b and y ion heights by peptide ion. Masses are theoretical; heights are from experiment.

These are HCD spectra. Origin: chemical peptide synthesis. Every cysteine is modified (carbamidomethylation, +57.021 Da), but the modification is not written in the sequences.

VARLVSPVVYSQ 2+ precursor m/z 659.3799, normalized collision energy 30
<pre>
147.08 | 1.000 y1
171.11 | 0.030 b2
234.11 | 0.510 y2
362.23 | 0.030 b7(2+)
397.17 | 0.180 y3
411.76 | 0.060 b8(2+)
461.30 | 0.130 b9(2+)
496.24 | 0.030 y4
539.37 | 0.080 b5
542.83 | 0.040 b10(2+)
586.35 | 0.060 b11(2+)
595.31 | 0.020 y5
626.40 | 0.080 b6
692.36 | 0.030 y6
779.39 | 0.030 y7
822.52 | 0.260 b8
921.59 | 0.520 b9
1084.65 | 0.280 b10
1171.68 | 0.120 b11
</pre>

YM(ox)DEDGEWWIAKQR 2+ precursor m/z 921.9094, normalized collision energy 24
<pre>
175.12 | 0.120 y1
303.18 | 0.350 y2
311.11 | 0.350 b2
426.13 | 0.110 b3
431.27 | 0.350 y3
502.31 | 1.000 y4
555.18 | 0.100 b4
587.31 | 0.120 y9(2+)
615.39 | 0.480 y5
670.20 | 0.680 b5
709.35 | 0.480 y11(2+)
766.86 | 0.310 y12(2+)
801.47 | 0.510 y6
840.38 | 0.150 y13(2+)
856.27 | 0.270 b7
987.55 | 0.470 y7
1173.62 | 0.850 y9
1288.64 | 0.140 y10
</pre>

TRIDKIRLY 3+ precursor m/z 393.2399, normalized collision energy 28
<pre>
182.08 | 0.160 y1
243.64 | 0.040 b4(2+)
258.16 | 0.180 b2
282.68 | 0.070 y4(2+)
295.17 | 0.030 y2
307.68 | 0.020 b5(2+)
346.73 | 0.240 y5(2+)
364.23 | 0.090 b6(2+)
371.24 | 0.080 b3
404.24 | 0.030 y6(2+)
442.28 | 0.250 b7(2+)
451.27 | 0.710 y3
460.78 | 0.030 y7(2+)
486.27 | 0.780 b4
498.82 | 0.160 b8(2+)
538.83 | 0.060 y8(2+)
564.35 | 1.000 y4
614.36 | 0.340 b5
692.45 | 0.120 y5
727.45 | 0.010 b6
807.47 | 0.040 y6
</pre>

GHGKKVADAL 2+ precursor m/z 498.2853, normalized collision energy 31
<pre>
132.10 | 0.130 y1
195.09 | 1.000 b2
203.14 | 0.190 y2
252.11 | 0.080 b3
318.17 | 0.040 y3
339.71 | 0.100 b7(2+)
380.20 | 0.110 b4
397.22 | 0.460 b8(2+)
432.74 | 0.840 b9(2+)
469.77 | 0.170 y9(2+)
508.30 | 0.050 b5
607.37 | 0.100 b6
616.37 | 0.070 y6
678.40 | 0.150 b7
793.43 | 0.120 b8
801.48 | 0.670 y8
864.47 | 0.070 b9
</pre>

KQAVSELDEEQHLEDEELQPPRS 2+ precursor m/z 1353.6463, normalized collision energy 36
<pre>
257.16 | 0.090 b2
262.15 | 0.030 y2
328.20 | 0.100 b3
359.20 | 0.090 y3
427.27 | 0.090 b4
456.26 | 1.000 y4
514.30 | 0.040 b5
584.32 | 0.180 y5
643.34 | 0.060 b6
697.40 | 0.220 y6
725.35 | 0.030 y12(2+)
756.43 | 0.060 b7
826.44 | 0.120 y7
871.45 | 0.090 b8
955.48 | 0.360 y8
1000.49 | 0.030 b9
1070.51 | 0.180 y9
1129.54 | 0.040 b10
1199.55 | 0.190 y10
1312.64 | 0.130 y11
</pre>

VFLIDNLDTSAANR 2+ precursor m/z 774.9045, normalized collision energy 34
<pre>
175.12 | 0.100 y1
247.14 | 1.000 b2
289.16 | 0.040 y2
360.23 | 0.250 b3
431.24 | 0.070 y4
518.27 | 0.120 y5
619.32 | 0.450 y6
734.34 | 0.410 y7
847.43 | 0.160 y8
961.47 | 0.340 y9
1076.50 | 0.650 y10
1189.58 | 0.350 y11
1302.66 | 0.180 y12
1449.73 | 0.010 y13
</pre>

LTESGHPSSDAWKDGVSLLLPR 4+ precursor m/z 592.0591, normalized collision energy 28
<pre>
175.12 | 0.040 y1
215.14 | 0.250 b2
272.17 | 0.080 y2
385.26 | 0.100 y3
431.21 | 0.040 b4
498.34 | 0.160 y4
549.34 | 0.040 y10(2+)
580.98 | 0.090 y16(3+)
611.42 | 0.070 y5
625.29 | 0.030 b6
626.67 | 0.060 y17(3+)
645.67 | 0.040 y18(3+)
674.68 | 0.280 y19(3+)
677.90 | 0.080 y12(2+)
698.46 | 0.200 y6
717.70 | 0.950 y20(3+)
722.35 | 0.020 b7
735.41 | 0.020 y13(2+)
751.38 | 1.000 y21(3+)
778.93 | 0.030 y14(2+)
822.44 | 0.050 y15(2+)
854.55 | 0.080 y8
870.97 | 0.430 y16(2+)
877.90 | 0.050 b17(2+)
934.44 | 0.040 b18(2+)
969.57 | 0.170 y9
1011.52 | 0.040 y19(2+)
1097.67 | 0.030 y10
</pre>